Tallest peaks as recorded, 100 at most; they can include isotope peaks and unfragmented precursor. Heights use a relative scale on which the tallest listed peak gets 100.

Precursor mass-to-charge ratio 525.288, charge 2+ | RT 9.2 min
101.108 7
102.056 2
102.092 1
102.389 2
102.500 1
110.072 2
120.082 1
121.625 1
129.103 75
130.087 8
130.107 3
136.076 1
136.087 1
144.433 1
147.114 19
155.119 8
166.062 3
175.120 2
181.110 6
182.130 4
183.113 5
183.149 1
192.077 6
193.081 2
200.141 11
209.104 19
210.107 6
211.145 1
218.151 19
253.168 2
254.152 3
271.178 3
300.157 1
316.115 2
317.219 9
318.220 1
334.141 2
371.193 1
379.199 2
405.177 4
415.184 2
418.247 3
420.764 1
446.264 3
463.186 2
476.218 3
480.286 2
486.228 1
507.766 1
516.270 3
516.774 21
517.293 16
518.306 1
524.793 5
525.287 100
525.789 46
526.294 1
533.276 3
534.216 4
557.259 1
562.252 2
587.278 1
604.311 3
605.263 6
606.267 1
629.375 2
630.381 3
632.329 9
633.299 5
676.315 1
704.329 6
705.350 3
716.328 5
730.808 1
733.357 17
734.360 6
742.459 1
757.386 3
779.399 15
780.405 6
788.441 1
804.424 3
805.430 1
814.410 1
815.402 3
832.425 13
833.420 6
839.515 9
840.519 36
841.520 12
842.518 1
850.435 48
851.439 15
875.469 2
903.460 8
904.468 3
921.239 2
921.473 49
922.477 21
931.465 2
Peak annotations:
ion	m/z
a1	101.108
immonium E	102.056
immonium F	120.082
y1-H2O	129.103
y1-NH3	130.087
y1-H2O 13C	130.107
y1	147.114
b2-H2O	182.130
b2-NH3	183.113
b2	200.141
y2	218.151
b3-H2O	253.168
b3-NH3	254.152
b3	271.178
int AEV	300.157
int DAE	316.115
y3	317.219
y3 13C	318.220
int AFD	334.141
int AEVA	371.193
int AAFD	405.177
int DAEV	415.184
b4	418.247
y4	446.264
int FDAE	463.186
precursor-NH3++	516.774
precursor++	525.287
precursor++ 13C	525.789
precursor++ 13C2	526.294
b5	533.276
b6	604.311
y6	632.329
b7-NH3	716.328
b7	733.357
b7 13C	734.360
y7	779.399
y7 13C	780.405
a8	804.424
a8 13C	805.430
b8-H2O	814.410
b8-NH3	815.402
b8	832.425
y8	850.435
y8 13C	851.439
a9	875.469
b9	903.460
b9 13C	904.468
y9	921.473
y9 13C	922.477
Putative peptide: KAAFDAEVAK 99%
Modifications: none
Monoisotopic mass: 1048.5553 Da
Bonds covered: 9 of 9
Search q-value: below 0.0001
Protein match: Flotillin, C-terminal domain protein (DEACI_0823, A0A8S0WWC2)
Residues: 255-264
Neutral mass: 1048.561 Da

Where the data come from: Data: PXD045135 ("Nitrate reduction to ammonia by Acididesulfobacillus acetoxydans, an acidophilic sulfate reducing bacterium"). Material from Acididesulfobacillus acetoxydans was analysed. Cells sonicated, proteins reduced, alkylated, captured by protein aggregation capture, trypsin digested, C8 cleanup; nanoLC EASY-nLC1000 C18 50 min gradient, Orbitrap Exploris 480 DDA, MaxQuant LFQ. Recorded for this sample: strain: DSM 29876; material: cells; medium: anoxic basal medium with glycerol and yeast extract; time: mid-exponential phase; treatment: nitrate as electron acceptor (20 mM nitrate). Digestion was done with trypsin. Data were collected with HCD fragmentation on Orbitrap Exploris 480.